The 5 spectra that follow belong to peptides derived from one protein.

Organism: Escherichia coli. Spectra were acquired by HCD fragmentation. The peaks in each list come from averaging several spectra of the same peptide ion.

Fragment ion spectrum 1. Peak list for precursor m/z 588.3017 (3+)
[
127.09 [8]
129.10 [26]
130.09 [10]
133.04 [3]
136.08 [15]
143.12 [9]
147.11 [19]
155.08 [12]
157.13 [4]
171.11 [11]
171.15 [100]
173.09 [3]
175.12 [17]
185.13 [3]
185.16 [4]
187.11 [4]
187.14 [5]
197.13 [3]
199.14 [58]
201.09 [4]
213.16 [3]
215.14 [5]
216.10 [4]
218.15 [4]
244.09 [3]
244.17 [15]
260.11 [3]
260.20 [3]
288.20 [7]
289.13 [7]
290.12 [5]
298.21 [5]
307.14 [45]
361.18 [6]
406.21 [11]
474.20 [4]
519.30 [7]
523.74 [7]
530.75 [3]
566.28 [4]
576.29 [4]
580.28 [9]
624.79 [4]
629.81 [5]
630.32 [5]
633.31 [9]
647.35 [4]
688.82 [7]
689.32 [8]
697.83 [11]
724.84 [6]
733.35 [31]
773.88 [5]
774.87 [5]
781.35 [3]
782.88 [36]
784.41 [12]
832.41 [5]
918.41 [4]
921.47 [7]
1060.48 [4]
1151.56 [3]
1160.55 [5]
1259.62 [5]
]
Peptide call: VVVAENTEHHQLVC[Carbamidomethyl]K
Posterior probability: 0.99
What each peak is:
[
127.09 [8] [n/a]
129.10 [26] [y1-H2O]
130.09 [10] [y1-NH3]
133.04 [3] [immonium C(cam)]
136.08 [15] [n/a]
143.12 [9] [VA-CO internal]
147.11 [19] [y1]
155.08 [12] [n/a]
157.13 [4] [n/a]
171.11 [11] [VA internal]
171.15 [100] [a2]
173.09 [3] [AE-CO internal]
175.12 [17] [n/a]
185.13 [3] [n/a]
185.16 [4] [LV-CO internal]
187.11 [4] [n/a]
187.14 [5] [n/a]
197.13 [3] [n/a]
199.14 [58] [b2]
201.09 [4] [AE internal]
213.16 [3] [LV internal]
215.14 [5] [n/a]
216.10 [4] [NT internal]
218.15 [4] [n/a]
244.09 [3] [EN internal]
244.17 [15] [n/a]
260.11 [3] [VC[Carbamidomethyl] internal]
260.20 [3] [n/a]
288.20 [7] [n/a]
289.13 [7] [y2-H2O]
290.12 [5] [y2-NH3]
298.21 [5] [b3]
307.14 [45] [y2]
361.18 [6] [n/a]
406.21 [11] [y3]
474.20 [4] [n/a]
519.30 [7] [y4]
523.74 [7] [n/a]
530.75 [3] [n/a]
566.28 [4] [n/a]
576.29 [4] [y9^2]
580.28 [9] [n/a]
624.79 [4] [y10-NH3^2]
629.81 [5] [n/a]
630.32 [5] [n/a]
633.31 [9] [y10^2]
647.35 [4] [y5]
688.82 [7] [y11-H2O^2]
689.32 [8] [y11-H2O^2 iso1]
697.83 [11] [y11^2]
724.84 [6] [y12-NH3^2]
733.35 [31] [y12^2]
773.88 [5] [y13-H2O^2]
774.87 [5] [n/a]
781.35 [3] [n/a]
782.88 [36] [y13^2]
784.41 [12] [y6]
832.41 [5] [y14^2]
918.41 [4] [n/a]
921.47 [7] [y7]
1060.48 [4] [n/a]
1151.56 [3] [y9]
1160.55 [5] [n/a]
1259.62 [5] [n/a]
]

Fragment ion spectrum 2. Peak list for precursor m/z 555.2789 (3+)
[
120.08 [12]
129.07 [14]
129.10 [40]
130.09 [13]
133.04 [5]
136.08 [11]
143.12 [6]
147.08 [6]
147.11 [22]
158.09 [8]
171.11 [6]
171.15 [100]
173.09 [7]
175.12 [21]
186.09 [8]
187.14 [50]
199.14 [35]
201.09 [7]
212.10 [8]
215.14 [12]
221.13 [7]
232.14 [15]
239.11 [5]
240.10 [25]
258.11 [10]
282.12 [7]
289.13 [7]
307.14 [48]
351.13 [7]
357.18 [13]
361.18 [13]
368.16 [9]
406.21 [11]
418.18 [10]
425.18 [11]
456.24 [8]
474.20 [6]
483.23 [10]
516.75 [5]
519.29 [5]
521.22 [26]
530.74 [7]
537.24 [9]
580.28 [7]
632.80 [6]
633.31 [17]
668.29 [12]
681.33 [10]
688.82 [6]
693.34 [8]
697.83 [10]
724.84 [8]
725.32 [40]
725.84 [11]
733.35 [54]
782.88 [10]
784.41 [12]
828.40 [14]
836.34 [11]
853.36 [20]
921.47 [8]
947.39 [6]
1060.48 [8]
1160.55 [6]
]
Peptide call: VVAENTEHHQLVC[Carbamidomethyl]K
Posterior probability: 0.99
What each peak is:
[
120.08 [12] [n/a]
129.07 [14] [n/a]
129.10 [40] [y1-H2O]
130.09 [13] [y1-NH3]
133.04 [5] [immonium C(cam)]
136.08 [11] [n/a]
143.12 [6] [n/a]
147.08 [6] [n/a]
147.11 [22] [y1]
158.09 [8] [n/a]
171.11 [6] [n/a]
171.15 [100] [a2]
173.09 [7] [n/a]
175.12 [21] [n/a]
186.09 [8] [n/a]
187.14 [50] [n/a]
199.14 [35] [b2]
201.09 [7] [n/a]
212.10 [8] [n/a]
215.14 [12] [n/a]
221.13 [7] [n/a]
232.14 [15] [n/a]
239.11 [5] [n/a]
240.10 [25] [n/a]
258.11 [10] [n/a]
282.12 [7] [n/a]
289.13 [7] [y2-H2O]
307.14 [48] [y2]
351.13 [7] [n/a]
357.18 [13] [n/a]
361.18 [13] [n/a]
368.16 [9] [TEH internal]
406.21 [11] [y3]
418.18 [10] [n/a]
425.18 [11] [n/a]
456.24 [8] [n/a]
474.20 [6] [n/a]
483.23 [10] [n/a]
516.75 [5] [n/a]
519.29 [5] [y4]
521.22 [26] [n/a]
530.74 [7] [n/a]
537.24 [9] [n/a]
580.28 [7] [n/a]
632.80 [6] [n/a]
633.31 [17] [y10^2]
668.29 [12] [n/a]
681.33 [10] [n/a]
688.82 [6] [y11-H2O^2]
693.34 [8] [n/a]
697.83 [10] [y11^2]
724.84 [8] [y12-NH3^2]
725.32 [40] [n/a]
725.84 [11] [n/a]
733.35 [54] [y12^2]
782.88 [10] [y13^2]
784.41 [12] [y6]
828.40 [14] [n/a]
836.34 [11] [n/a]
853.36 [20] [n/a]
921.47 [8] [y7]
947.39 [6] [n/a]
1060.48 [8] [n/a]
1160.55 [6] [n/a]
]

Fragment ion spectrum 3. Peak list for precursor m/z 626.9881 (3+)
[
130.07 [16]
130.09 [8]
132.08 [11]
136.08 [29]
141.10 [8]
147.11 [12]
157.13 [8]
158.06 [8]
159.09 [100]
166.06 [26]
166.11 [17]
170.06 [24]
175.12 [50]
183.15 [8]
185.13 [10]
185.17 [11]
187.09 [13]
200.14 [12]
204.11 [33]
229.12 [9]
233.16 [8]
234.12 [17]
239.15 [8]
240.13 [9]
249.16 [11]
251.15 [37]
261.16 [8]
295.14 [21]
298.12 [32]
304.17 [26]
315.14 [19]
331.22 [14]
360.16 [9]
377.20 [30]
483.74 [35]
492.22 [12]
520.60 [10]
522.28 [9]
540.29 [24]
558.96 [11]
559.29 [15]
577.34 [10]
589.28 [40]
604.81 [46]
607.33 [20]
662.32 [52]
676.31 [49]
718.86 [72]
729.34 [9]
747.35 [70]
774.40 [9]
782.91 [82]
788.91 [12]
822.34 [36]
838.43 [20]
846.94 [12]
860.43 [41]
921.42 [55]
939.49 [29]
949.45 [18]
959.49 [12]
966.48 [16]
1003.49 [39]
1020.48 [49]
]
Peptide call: WQKIDEIPFDFERR
Posterior probability: 0.99
What each peak is:
[
130.07 [16] [n/a]
130.09 [8] [n/a]
132.08 [11] [n/a]
136.08 [29] [n/a]
141.10 [8] [n/a]
147.11 [12] [n/a]
157.13 [8] [n/a]
158.06 [8] [n/a]
159.09 [100] [immonium W]
166.06 [26] [n/a]
166.11 [17] [y2^2]
170.06 [24] [n/a]
175.12 [50] [y1]
183.15 [8] [n/a]
185.13 [10] [n/a]
185.17 [11] [n/a]
187.09 [13] [n/a]
200.14 [12] [n/a]
204.11 [33] [n/a]
229.12 [9] [ID internal]
233.16 [8] [n/a]
234.12 [17] [n/a]
239.15 [8] [n/a]
240.13 [9] [n/a]
249.16 [11] [n/a]
251.15 [37] [n/a]
261.16 [8] [n/a]
295.14 [21] [n/a]
298.12 [32] [b2-NH3]
304.17 [26] [y4^2]
315.14 [19] [b2]
331.22 [14] [y2]
360.16 [9] [PFD internal]
377.20 [30] [n/a]
483.74 [35] [y7^2]
492.22 [12] [n/a]
520.60 [10] [n/a]
522.28 [9] [y12^3]
540.29 [24] [y8^2]
558.96 [11] [n/a]
559.29 [15] [n/a]
577.34 [10] [n/a]
589.28 [40] [n/a]
604.81 [46] [y9^2]
607.33 [20] [y4]
662.32 [52] [y10^2]
676.31 [49] [n/a]
718.86 [72] [y11^2]
729.34 [9] [n/a]
747.35 [70] [n/a]
774.40 [9] [y12-NH3^2]
782.91 [82] [y12^2]
788.91 [12] [n/a]
822.34 [36] [n/a]
838.43 [20] [y13-NH3^2]
846.94 [12] [y13^2]
860.43 [41] [n/a]
921.42 [55] [n/a]
939.49 [29] [n/a]
949.45 [18] [y7-NH3]
959.49 [12] [n/a]
966.48 [16] [y7]
1003.49 [39] [n/a]
1020.48 [49] [n/a]
]

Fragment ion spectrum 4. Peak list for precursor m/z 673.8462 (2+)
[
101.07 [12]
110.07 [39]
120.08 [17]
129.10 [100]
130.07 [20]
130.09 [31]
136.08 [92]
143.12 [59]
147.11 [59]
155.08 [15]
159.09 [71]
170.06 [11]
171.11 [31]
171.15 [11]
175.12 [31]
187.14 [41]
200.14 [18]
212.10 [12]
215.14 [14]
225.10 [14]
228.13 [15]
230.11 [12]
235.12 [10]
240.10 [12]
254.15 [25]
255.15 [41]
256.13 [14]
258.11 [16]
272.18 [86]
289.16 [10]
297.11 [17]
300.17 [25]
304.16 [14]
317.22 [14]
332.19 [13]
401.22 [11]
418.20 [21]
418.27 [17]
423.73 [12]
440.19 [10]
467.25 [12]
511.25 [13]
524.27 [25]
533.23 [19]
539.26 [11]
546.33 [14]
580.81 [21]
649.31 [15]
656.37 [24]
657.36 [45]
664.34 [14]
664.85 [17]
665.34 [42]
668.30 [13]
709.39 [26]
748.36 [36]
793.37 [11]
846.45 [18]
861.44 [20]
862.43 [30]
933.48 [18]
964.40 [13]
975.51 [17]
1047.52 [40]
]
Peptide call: WLNSHYQTGLK
Posterior probability: 0.99
What each peak is:
[
101.07 [12] [immonium Q]
110.07 [39] [immonium H]
120.08 [17] [n/a]
129.10 [100] [y1-H2O]
130.07 [20] [n/a]
130.09 [31] [y1-NH3]
136.08 [92] [immonium Y]
143.12 [59] [GL-CO internal]
147.11 [59] [y1]
155.08 [15] [n/a]
159.09 [71] [immonium W]
170.06 [11] [n/a]
171.11 [31] [GL internal]
171.15 [11] [n/a]
175.12 [31] [n/a]
187.14 [41] [n/a]
200.14 [18] [LN-CO internal]
212.10 [12] [QT-H2O internal]
215.14 [14] [n/a]
225.10 [14] [SH internal]
228.13 [15] [LN internal]
230.11 [12] [QT internal]
235.12 [10] [n/a]
240.10 [12] [n/a]
254.15 [25] [n/a]
255.15 [41] [n/a]
256.13 [14] [n/a]
258.11 [16] [n/a]
272.18 [86] [a2]
289.16 [10] [n/a]
297.11 [17] [n/a]
300.17 [25] [b2]
304.16 [14] [n/a]
317.22 [14] [y3]
332.19 [13] [n/a]
401.22 [11] [n/a]
418.20 [21] [n/a]
418.27 [17] [y4]
423.73 [12] [y7^2]
440.19 [10] [n/a]
467.25 [12] [y8^2]
511.25 [13] [n/a]
524.27 [25] [y9^2]
533.23 [19] [n/a]
539.26 [11] [n/a]
546.33 [14] [y5]
580.81 [21] [y10^2]
649.31 [15] [n/a]
656.37 [24] [n/a]
657.36 [45] [n/a]
664.34 [14] [n/a]
664.85 [17] [precursor-H2O^2]
665.34 [42] [precursor-NH3^2]
668.30 [13] [n/a]
709.39 [26] [y6]
748.36 [36] [n/a]
793.37 [11] [n/a]
846.45 [18] [y7]
861.44 [20] [n/a]
862.43 [30] [n/a]
933.48 [18] [y8]
964.40 [13] [n/a]
975.51 [17] [n/a]
1047.52 [40] [y9]
]

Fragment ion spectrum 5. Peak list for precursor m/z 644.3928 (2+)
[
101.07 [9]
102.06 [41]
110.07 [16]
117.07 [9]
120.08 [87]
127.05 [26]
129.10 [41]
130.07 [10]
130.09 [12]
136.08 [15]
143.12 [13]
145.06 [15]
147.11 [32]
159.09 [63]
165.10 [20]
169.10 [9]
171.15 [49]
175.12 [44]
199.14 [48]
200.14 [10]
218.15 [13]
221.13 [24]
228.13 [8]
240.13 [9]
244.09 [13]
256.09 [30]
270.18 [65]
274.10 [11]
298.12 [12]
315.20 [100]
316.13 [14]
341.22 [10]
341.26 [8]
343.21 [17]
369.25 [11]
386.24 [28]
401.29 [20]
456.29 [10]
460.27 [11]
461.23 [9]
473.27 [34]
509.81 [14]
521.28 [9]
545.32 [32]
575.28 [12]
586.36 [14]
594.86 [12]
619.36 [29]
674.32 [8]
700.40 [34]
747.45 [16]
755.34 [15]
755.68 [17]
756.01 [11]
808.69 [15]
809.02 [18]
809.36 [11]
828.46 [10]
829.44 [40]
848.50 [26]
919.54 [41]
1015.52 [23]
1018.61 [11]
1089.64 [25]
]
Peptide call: VVAVATKYLPAR
Posterior probability: 0.99
What each peak is:
[
101.07 [9] [n/a]
102.06 [41] [n/a]
110.07 [16] [n/a]
117.07 [9] [n/a]
120.08 [87] [n/a]
127.05 [26] [n/a]
129.10 [41] [n/a]
130.07 [10] [n/a]
130.09 [12] [n/a]
136.08 [15] [immonium Y]
143.12 [13] [n/a]
145.06 [15] [n/a]
147.11 [32] [n/a]
159.09 [63] [n/a]
165.10 [20] [n/a]
169.10 [9] [n/a]
171.15 [49] [a2]
175.12 [44] [y1]
199.14 [48] [b2]
200.14 [10] [n/a]
218.15 [13] [n/a]
221.13 [24] [n/a]
228.13 [8] [n/a]
240.13 [9] [n/a]
244.09 [13] [n/a]
256.09 [30] [n/a]
270.18 [65] [b3]
274.10 [11] [n/a]
298.12 [12] [n/a]
315.20 [100] [n/a]
316.13 [14] [n/a]
341.22 [10] [VAVA internal]
341.26 [8] [a4]
343.21 [17] [y3]
369.25 [11] [b4]
386.24 [28] [n/a]
401.29 [20] [n/a]
456.29 [10] [y4]
460.27 [11] [y8^2]
461.23 [9] [n/a]
473.27 [34] [n/a]
509.81 [14] [y9^2]
521.28 [9] [n/a]
545.32 [32] [y10^2]
575.28 [12] [n/a]
586.36 [14] [n/a]
594.86 [12] [y11^2]
619.36 [29] [y5]
674.32 [8] [n/a]
700.40 [34] [n/a]
747.45 [16] [y6]
755.34 [15] [n/a]
755.68 [17] [n/a]
756.01 [11] [n/a]
808.69 [15] [n/a]
809.02 [18] [n/a]
809.36 [11] [n/a]
828.46 [10] [n/a]
829.44 [40] [n/a]
848.50 [26] [y7]
919.54 [41] [y8]
1015.52 [23] [n/a]
1018.61 [11] [y9]
1089.64 [25] [y10]
]

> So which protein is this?
Magnesium-transporting ATPase, P-type 1 (mgtA, P0ABB8).

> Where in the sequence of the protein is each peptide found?
WLNSHYQTGLK (404-414), WQKIDEIPFDFERR (437-450), VVVAENTEHHQLVCK (454-468), VVAENTEHHQLVCK (455-468), VVAVATKYLPAR (512-523).

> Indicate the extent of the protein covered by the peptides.
In residues: 52 of 898, or 6%.